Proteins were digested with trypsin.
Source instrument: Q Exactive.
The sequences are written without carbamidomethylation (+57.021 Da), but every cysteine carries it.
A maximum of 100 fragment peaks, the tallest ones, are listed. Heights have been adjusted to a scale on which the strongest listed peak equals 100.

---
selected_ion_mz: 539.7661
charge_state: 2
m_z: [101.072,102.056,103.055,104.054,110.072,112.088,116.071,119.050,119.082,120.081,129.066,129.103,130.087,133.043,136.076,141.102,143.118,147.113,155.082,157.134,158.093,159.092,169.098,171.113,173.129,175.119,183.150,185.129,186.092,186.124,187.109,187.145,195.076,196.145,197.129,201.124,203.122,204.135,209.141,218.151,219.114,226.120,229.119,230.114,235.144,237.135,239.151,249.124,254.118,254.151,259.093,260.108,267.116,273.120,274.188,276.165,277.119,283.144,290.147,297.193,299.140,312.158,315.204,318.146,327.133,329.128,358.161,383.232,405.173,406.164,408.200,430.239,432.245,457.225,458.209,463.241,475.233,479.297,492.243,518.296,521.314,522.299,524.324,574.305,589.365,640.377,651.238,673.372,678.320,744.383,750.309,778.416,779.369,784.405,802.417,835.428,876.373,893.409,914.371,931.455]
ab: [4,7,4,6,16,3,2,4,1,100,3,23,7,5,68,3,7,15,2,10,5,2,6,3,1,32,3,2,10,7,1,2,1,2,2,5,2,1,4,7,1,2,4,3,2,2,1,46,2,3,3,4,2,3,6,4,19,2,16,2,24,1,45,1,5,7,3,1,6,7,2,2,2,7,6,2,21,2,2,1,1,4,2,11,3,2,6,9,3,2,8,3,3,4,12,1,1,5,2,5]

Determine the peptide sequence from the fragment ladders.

Converting the precursor at m/z 539.7661 (2+) to neutral mass gives 1077.518 Da.

Stepping through the y ions from the C-terminus, beginning from water plus a proton (19.018):
y1 147.113: +128.095 = K
y2 218.151: +71.038 = A
y3 315.204: +97.053 = P
y4 475.233: +160.029 = C(+57.02)
y5 574.305: +99.072 = V
y6 673.372: +99.067 = V
y7 802.417: +129.045 = E
y8 931.455: +129.038 = E
From the final y ion to the full peptide (MH+): 147.07 = F

b-ion series, N-terminus onward, starting at 1.007 (a proton):
b2 277.119: +276.112 = a gap that fits E + F (order open)
b3 406.164: +129.045 = E

The peptide matched here is FEEVVCPAK; its mass is calculated as 1077.516 Da.

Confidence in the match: 99%
Fragment annotation:
102.056 immonium E
120.081 immonium F
129.103 y1-H2O
130.087 y1-NH3
133.043 immonium C(cam)
141.102 int(PA-CO)
147.113 y1
169.098 int(PA)
201.124 y2-NH3
218.151 y2
229.119 int(EV)
249.124 a2
259.093 int(EE)
260.108 int(VC)
277.119 b2
297.193 y3-H2O
315.204 y3
329.128 int(CPA)
358.161 int(EEV)
406.164 b3
457.225 y8-H2O++
458.209 y4-NH3
475.233 y4
574.305 y5
673.372 y6
784.405 y7-H2O
802.417 y7
931.455 y8